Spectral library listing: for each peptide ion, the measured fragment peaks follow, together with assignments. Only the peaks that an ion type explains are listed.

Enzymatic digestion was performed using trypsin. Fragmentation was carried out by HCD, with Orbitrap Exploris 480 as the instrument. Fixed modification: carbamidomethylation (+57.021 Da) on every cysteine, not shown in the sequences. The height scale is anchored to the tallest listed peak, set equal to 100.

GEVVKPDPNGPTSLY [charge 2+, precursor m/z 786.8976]
moz 136.076, intensity 100, label immonium Y
moz 187.071, intensity 24, label b2
moz 286.139, intensity 45, label b3
moz 385.205, intensity 19, label b4
moz 630.819, intensity 12, label b13-H2O²⁺
moz 687.845, intensity 36, label b14-NH3²⁺
moz 725.380, intensity 14, label b7
moz 778.400, intensity 19, label precursor-NH3²⁺
moz 848.416, intensity 13, label y8
moz 993.510, intensity 16, label b10
moz 1060.485, intensity 31, label y10
moz 1188.606, intensity 12, label y11
moz 1278.635, intensity 13, label b13
moz 1368.717, intensity 16, label y13-H2O
moz 1374.696, intensity 18, label b14-NH3
Assignment confidence: 99%

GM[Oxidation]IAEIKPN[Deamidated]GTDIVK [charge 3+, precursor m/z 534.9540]
moz 102.055, intensity 8, label immonium E
moz 129.102, intensity 100, label y1-H2O
moz 130.086, intensity 15, label y1-NH3
moz 141.066, intensity 12, label b2-CH4SO
moz 147.113, intensity 31, label y1
moz 205.064, intensity 44, label b2
moz 246.181, intensity 5, label y2
moz 314.171, intensity 14, label internal IAE
moz 318.148, intensity 7, label b3
moz 422.725, intensity 8, label y8²⁺
moz 486.774, intensity 5, label y9²⁺
moz 513.623, intensity 9, label precursor-CH4SO³⁺
moz 632.354, intensity 9, label y6
moz 643.356, intensity 24, label y12²⁺
moz 699.898, intensity 16, label y13²⁺
moz 747.388, intensity 6, label y7
moz 826.440, intensity 13, label y8-H2O
moz 844.446, intensity 40, label y8
moz 972.540, intensity 5, label y9
Assignment confidence: 98%

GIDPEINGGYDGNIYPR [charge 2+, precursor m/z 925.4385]
moz 136.075, intensity 10, label immonium Y
moz 143.118, intensity 13, label a2
moz 171.112, intensity 11, label b2
moz 175.119, intensity 16, label y1
moz 272.171, intensity 31, label y2
moz 286.139, intensity 13, label b3
moz 342.129, intensity 27, label internal DPE
moz 435.234, intensity 23, label y3
moz 455.211, intensity 8, label internal IDPE
moz 512.233, intensity 14, label b5
moz 625.316, intensity 19, label b6
moz 719.383, intensity 25, label y6
moz 774.358, intensity 16, label y14-NH3²⁺
moz 782.872, intensity 66, label y14²⁺
moz 834.410, intensity 15, label y7
moz 1054.499, intensity 22, label y9
moz 1111.513, intensity 52, label y10
moz 1225.557, intensity 100, label y11
moz 1338.645, intensity 30, label y12
moz 1564.727, intensity 14, label y14
Assignment confidence: 99%